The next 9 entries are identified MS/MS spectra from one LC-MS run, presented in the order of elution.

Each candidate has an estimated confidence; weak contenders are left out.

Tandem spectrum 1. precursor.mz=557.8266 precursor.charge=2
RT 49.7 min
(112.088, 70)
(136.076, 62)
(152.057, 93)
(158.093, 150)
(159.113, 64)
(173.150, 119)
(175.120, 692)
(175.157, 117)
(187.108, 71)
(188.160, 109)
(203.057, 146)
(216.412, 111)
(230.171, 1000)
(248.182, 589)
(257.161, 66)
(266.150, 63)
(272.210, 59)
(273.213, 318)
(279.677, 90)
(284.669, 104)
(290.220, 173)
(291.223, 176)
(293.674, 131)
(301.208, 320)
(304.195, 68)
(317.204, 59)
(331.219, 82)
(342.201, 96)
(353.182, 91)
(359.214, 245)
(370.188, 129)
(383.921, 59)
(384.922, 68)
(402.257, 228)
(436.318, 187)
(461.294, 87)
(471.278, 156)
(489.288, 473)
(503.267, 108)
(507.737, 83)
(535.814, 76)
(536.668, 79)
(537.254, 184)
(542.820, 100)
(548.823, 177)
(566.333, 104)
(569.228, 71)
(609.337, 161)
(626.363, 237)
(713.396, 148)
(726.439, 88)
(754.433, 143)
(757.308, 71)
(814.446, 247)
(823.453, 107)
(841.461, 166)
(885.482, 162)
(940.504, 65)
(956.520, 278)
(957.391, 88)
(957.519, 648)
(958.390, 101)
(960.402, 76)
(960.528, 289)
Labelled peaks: {"230.171": "whole tag", "175.120": "y1", "489.288": "b3", "301.208": "b1", "273.213": "a1", "814.446": "y8", "626.363": "y6", "402.257": "b2", "548.823": "precursor-H2O²⁺", "841.461": "b7", "609.337": "y6-NH3", "471.278": "b3-H2O", "158.093": "y1-NH3", "713.396": "y7", "754.433": "b6", "823.453": "b7-H2O", "353.182": "int SPPA", "726.439": "a6", "461.294": "a3", "112.088": "immonium R-NH3", "257.161": "y2-NH3", "266.150": "int PPA"}
Putative IDs:
1) (tmt)-ATSPPASVR | 0.99
Theoretical neutral mass: 1113.6345 Da
Bonds covered: 6 of 8
Protein match: G-protein coupled receptor 143 (GPR143, P51810)
Residues: 61-69
Species: Homo sapiens
Residues the ladder does not order: P4-A6

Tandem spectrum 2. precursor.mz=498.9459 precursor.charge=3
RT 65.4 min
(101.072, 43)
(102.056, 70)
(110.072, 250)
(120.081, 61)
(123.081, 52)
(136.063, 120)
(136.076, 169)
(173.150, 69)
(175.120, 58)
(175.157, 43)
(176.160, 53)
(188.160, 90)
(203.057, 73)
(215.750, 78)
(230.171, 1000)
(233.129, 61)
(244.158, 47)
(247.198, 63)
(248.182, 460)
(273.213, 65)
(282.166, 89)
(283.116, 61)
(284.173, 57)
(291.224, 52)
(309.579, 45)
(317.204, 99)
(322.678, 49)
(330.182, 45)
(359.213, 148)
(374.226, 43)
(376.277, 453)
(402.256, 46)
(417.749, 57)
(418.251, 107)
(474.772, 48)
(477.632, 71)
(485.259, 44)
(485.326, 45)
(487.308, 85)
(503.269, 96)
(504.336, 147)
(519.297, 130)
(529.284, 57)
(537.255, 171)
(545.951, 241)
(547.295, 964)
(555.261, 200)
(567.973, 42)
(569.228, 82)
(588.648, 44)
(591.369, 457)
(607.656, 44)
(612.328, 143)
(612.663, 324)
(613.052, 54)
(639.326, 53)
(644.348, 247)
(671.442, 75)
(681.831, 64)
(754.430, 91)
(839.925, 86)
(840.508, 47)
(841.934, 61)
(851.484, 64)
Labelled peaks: {"230.171": "whole tag", "547.295": "b3", "591.369": "y3", "376.277": "y1", "644.348": "b4", "136.076": "immonium Y", "504.336": "y2", "519.297": "a3", "418.251": "b2", "317.204": "b1", "754.430": "y4", "487.308": "y2-NH3", "102.056": "immonium E", "851.484": "y5", "529.284": "b3-H2O", "474.772": "y6²⁺", "244.158": "y2-NH3²⁺", "101.072": "immonium Q"}
Putative IDs:
1) (tmt)-STEPPYSQK(tmt) | 0.99
Theoretical neutral mass: 1493.8132 Da
Bonds covered: 8 of 8
Residues the ladder does not order: none

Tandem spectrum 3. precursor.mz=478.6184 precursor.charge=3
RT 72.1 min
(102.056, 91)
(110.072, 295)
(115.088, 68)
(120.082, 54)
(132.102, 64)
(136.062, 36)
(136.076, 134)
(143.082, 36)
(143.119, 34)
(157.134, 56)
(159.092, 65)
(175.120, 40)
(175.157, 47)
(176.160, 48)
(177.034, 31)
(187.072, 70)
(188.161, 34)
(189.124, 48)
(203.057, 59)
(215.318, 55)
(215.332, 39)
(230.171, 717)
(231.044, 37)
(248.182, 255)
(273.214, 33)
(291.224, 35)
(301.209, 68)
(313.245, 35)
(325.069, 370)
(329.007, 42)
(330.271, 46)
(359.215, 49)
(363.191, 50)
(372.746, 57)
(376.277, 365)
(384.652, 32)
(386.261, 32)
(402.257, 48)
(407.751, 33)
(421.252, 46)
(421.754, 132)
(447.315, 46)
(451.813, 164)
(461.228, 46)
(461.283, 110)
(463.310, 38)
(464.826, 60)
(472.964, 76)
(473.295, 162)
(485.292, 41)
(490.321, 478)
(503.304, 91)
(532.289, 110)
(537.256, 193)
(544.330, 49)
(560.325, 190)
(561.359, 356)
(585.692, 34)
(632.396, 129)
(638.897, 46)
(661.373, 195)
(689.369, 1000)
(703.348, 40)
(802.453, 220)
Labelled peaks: {"689.369": "b5", "230.171": "whole tag", "490.321": "y2", "376.277": "y1", "561.359": "y3", "802.453": "b6", "661.373": "a5", "560.325": "b4", "473.295": "y2-NH3", "632.396": "y4", "102.056": "immonium E", "503.304": "b3", "187.072": "int GE", "301.209": "b1", "115.088": "int AA-CO", "544.330": "y3-NH3", "402.257": "b2", "485.292": "b3-H2O", "143.082": "int AA", "273.214": "a1"}
Putative IDs:
1) (tmt)-ATTGELAANK(tmt) | 0.99
Theoretical neutral mass: 1432.8291 Da
Bonds covered: 9 of 9
Protein match: Melanoma-associated antigen D1 (MAGED1, Q9Y5V3)
Residues: 132-141
Species: Homo sapiens
Residues the ladder does not order: none

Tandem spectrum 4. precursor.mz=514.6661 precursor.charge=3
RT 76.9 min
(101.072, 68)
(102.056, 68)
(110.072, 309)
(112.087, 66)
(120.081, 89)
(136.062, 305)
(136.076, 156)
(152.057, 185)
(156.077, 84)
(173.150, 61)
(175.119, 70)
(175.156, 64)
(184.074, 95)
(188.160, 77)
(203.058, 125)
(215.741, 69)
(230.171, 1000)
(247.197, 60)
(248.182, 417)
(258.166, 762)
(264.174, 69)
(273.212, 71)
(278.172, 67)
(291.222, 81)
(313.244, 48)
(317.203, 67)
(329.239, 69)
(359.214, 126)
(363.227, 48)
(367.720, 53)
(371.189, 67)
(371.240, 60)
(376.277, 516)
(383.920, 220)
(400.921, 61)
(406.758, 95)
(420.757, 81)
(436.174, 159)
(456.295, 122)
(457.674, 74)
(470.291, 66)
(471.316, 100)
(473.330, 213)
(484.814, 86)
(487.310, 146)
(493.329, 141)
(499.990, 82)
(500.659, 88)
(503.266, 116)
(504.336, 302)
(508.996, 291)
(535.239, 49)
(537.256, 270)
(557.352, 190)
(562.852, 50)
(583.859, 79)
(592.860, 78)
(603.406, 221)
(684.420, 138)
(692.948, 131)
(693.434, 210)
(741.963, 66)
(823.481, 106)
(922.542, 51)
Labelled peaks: {"230.171": "whole tag", "376.277": "y1", "504.336": "y2", "603.406": "y3", "693.434": "y10²⁺", "487.310": "y2-NH3", "823.481": "b7-NH3", "420.757": "b7²⁺", "583.859": "b10²⁺", "102.056": "immonium E", "101.072": "immonium Q", "278.172": "b4²⁺", "470.291": "b8²⁺", "112.087": "immonium R-NH3", "922.542": "b8-NH3"}
Putative IDs:
1) RIRELTAVVQK(tmt) | 0.90
Theoretical neutral mass: 1540.9616 Da
Bonds covered: 6 of 10
Protein match: Small ribosomal subunit protein uS3 (RPS3, P23396)
Residues: 65-75
Species: Homo sapiens
Residues the ladder does not order: I2-E4, L5-A7

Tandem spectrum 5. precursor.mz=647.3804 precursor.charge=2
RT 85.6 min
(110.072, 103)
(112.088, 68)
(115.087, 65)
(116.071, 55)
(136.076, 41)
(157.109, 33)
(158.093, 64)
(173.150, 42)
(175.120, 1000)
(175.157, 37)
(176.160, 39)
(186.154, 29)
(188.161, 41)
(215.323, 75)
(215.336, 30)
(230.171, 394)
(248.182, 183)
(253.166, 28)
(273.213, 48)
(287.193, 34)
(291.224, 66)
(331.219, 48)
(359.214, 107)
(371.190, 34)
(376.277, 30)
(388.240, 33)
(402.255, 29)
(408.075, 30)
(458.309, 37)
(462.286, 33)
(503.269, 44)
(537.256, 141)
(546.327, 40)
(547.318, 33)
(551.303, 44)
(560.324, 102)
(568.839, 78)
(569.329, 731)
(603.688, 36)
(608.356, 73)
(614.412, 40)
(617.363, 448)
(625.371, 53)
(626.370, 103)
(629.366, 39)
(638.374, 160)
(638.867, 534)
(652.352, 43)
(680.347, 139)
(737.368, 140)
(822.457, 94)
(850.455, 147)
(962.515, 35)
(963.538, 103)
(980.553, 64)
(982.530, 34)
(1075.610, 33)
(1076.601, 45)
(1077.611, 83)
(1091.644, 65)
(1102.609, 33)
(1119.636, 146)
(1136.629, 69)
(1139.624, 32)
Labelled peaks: {"175.120": "y1", "638.867": "precursor-NH3²⁺", "230.171": "whole tag", "638.374": "precursor-H2O²⁺", "850.455": "b6", "1119.636": "b8", "737.368": "b5", "680.347": "b4", "963.538": "b7", "560.324": "b8²⁺", "822.457": "a6", "112.088": "immonium R-NH3", "1091.644": "a8", "158.093": "y1-NH3", "331.219": "y2", "551.303": "b3", "652.352": "a4", "136.076": "immonium Y", "614.412": "y5", "287.193": "b1", "157.109": "y1-H2O", "388.240": "b2", "1102.609": "b8-NH3"}
Putative IDs:
1) (tmt)-GTYEGLLRR | 0.99
Theoretical neutral mass: 1292.7404 Da
Bonds covered: 8 of 8
Protein match: L-dopachrome tautomerase (DCT, P40126)
Residues: 301-309
Species: Homo sapiens
Residues the ladder does not order: none

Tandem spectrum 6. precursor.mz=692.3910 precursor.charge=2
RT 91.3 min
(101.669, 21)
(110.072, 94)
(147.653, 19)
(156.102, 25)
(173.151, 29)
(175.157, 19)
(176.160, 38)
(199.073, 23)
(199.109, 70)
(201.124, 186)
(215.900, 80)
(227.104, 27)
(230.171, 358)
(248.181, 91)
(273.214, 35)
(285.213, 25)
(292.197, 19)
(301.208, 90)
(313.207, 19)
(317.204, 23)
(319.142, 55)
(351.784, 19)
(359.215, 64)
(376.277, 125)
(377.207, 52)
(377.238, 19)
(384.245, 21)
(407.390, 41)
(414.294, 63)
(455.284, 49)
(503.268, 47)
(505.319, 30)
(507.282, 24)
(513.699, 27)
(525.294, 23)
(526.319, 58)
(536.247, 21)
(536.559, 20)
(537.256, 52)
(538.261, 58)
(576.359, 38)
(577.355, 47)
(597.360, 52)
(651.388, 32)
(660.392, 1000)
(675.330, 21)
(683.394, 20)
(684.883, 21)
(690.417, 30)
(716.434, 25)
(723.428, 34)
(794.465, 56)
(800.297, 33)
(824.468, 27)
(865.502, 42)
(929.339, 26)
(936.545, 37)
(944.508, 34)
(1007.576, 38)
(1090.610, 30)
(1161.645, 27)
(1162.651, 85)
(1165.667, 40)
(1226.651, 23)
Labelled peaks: {"660.392": "precursor-CH4SO²⁺", "230.171": "whole tag", "376.277": "y1", "526.319": "b4-CH4SO", "794.465": "y5", "377.207": "b1", "597.360": "b5-CH4SO", "455.284": "b3-CH4SO", "865.502": "y6", "1007.576": "y8", "576.359": "y3", "936.545": "y7", "944.508": "b8-CH4SO", "723.428": "y4", "505.319": "y2", "384.245": "b2-CH4SO"}
Putative IDs:
1) (tmt)-M(ox)AAAAFAEK(tmt) | 0.90
Theoretical neutral mass: 1382.7634 Da
Bonds covered: 8 of 8
Protein match: PRELI domain containing protein 3B (PRELID3B, Q9Y3B1)
Residues: 186-194
Species: Homo sapiens
Residues the ladder does not order: none

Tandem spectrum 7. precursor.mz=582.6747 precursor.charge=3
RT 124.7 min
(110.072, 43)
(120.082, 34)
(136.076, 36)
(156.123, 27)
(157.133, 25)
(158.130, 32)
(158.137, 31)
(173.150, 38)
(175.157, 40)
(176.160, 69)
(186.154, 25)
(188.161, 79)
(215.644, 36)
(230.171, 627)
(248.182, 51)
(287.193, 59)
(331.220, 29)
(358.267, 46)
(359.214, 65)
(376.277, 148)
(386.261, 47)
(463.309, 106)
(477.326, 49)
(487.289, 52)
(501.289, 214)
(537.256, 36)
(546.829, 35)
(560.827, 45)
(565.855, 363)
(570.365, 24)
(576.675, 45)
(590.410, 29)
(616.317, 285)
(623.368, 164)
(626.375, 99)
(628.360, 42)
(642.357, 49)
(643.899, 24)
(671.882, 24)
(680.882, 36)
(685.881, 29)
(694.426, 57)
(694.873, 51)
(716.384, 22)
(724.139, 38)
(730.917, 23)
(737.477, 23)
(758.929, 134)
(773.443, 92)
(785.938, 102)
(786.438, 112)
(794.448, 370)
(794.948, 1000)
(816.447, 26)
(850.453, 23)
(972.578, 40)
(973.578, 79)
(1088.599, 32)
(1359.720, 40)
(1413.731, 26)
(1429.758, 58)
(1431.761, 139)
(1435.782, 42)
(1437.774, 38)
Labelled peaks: {"230.171": "whole tag", "565.855": "y5²⁺", "616.317": "b4", "501.289": "b3", "623.368": "y6²⁺", "376.277": "y1", "463.309": "y2", "626.375": "y3", "773.443": "y4", "973.578": "b5", "287.193": "b1", "487.289": "b5²⁺", "642.357": "b7²⁺", "386.261": "b2", "358.267": "a2", "576.675": "precursor-H2O³⁺", "560.827": "b6²⁺", "680.882": "y7²⁺", "136.076": "immonium Y", "120.082": "immonium F", "685.881": "b8²⁺", "671.882": "y7-H2O²⁺"}
Putative IDs:
1) (tmt)-GVDDK(tmt)FYSK(tmt) | 0.99
Theoretical neutral mass: 1744.9968 Da
Bonds covered: 8 of 8
Protein match: Tubulin-folding cofactor B (TBCB, Q99426)
Residues: 58-66
Species: Homo sapiens
Residues the ladder does not order: none

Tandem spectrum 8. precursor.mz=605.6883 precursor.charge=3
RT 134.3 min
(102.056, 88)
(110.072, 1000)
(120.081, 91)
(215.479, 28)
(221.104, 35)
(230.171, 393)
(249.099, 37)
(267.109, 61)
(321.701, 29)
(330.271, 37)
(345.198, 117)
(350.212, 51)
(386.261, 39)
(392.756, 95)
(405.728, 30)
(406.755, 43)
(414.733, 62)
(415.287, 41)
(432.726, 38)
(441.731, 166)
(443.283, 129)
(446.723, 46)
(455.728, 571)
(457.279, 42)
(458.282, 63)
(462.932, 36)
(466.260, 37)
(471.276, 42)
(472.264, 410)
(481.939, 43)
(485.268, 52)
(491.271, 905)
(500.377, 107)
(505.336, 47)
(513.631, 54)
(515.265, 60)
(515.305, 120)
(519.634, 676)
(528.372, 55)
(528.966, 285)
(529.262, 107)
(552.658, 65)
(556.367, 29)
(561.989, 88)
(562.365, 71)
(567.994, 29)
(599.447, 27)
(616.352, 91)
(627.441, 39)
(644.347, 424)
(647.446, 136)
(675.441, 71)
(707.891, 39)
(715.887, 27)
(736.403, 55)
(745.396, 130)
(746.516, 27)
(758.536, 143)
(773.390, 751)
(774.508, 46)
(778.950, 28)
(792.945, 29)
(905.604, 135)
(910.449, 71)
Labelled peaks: {"110.072": "immonium H", "773.390": "b5", "455.728": "b6²⁺", "644.347": "b4", "230.171": "whole tag", "758.536": "y5", "905.604": "y6", "745.396": "a5", "515.305": "b3", "345.198": "b1", "529.262": "b7²⁺", "616.352": "a4", "120.081": "immonium F", "102.056": "immonium E", "910.449": "b6", "675.441": "int FK(tmt)GL", "458.282": "b2", "267.109": "int EH", "528.372": "int K(tmt)GL", "736.403": "b9²⁺", "505.336": "int FK(tmt)", "446.723": "b6-H2O²⁺", "415.287": "int K(tmt)G", "707.891": "b8²⁺", "627.441": "int K(tmt)GLV", "249.099": "int EH-H2O", "792.945": "b10²⁺"}
Putative IDs:
1) (tmt)-DLGEEHFK(tmt)GLVL | 0.99
Theoretical neutral mass: 1814.0344 Da
Bonds covered: 10 of 11
Protein match: Albumin (ALB, P02769)
Residues: 37-48
Species: Bos taurus
Residues the ladder does not order: V11-L12

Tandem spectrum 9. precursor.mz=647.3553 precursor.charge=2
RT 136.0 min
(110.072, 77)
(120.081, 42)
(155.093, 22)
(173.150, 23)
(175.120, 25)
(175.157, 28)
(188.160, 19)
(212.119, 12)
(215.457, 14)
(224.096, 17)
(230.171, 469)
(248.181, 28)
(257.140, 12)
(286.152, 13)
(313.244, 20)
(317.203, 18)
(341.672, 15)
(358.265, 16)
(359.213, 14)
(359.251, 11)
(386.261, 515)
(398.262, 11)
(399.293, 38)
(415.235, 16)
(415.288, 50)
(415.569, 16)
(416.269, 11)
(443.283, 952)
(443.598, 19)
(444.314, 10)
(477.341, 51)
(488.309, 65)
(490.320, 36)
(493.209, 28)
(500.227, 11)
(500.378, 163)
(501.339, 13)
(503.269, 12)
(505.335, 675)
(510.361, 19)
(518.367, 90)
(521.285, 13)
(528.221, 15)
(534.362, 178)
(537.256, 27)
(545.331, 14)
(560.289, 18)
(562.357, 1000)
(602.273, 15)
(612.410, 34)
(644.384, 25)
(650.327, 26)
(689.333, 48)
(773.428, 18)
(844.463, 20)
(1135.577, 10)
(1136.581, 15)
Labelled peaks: {"230.171": "whole tag", "120.081": "immonium F", "650.327": "y5", "644.384": "b4", "175.120": "y1", "844.463": "b6", "317.203": "b1", "773.428": "b5", "286.152": "y2-NH3", "521.285": "y4", "416.269": "b2", "398.262": "b2-H2O"}
Putative IDs:
1) (tmt)-SVLDEAFQR | 0.85
Theoretical neutral mass: 1292.6928 Da
Bonds covered: 6 of 8
Protein match: Beta-hexosaminidase subunit alpha (HEXA, P06865)
Residues: 59-67
Species: Homo sapiens
Residues the ladder does not order: L3-D4, F7-Q8

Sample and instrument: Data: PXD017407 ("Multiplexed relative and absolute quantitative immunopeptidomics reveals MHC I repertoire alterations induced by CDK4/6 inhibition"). The sample comes from Homo sapiens. The study develops a quantitative immunopeptidomics platform that uses heavy isotope-coded peptide MHC standards and TMT multiplexing to measure MHC class I peptide repertoire changes. Melanoma cell lines were treated with the CDK4/6 inhibitor palbociclib (1 or 10 µM, 72 h) or DMSO, with three biological replicates per condition pooled into TMT 6-plex runs; interferon-gamma stimulation was also profiled. Conditions of this sample: strain: SK-MEL-28; material: cultured cells; extract: MHC class I immunoprecipitated peptides. The peptides come from proteins digested with trypsin. Fragmentation was carried out by HCD, with Q Exactive HF as the instrument.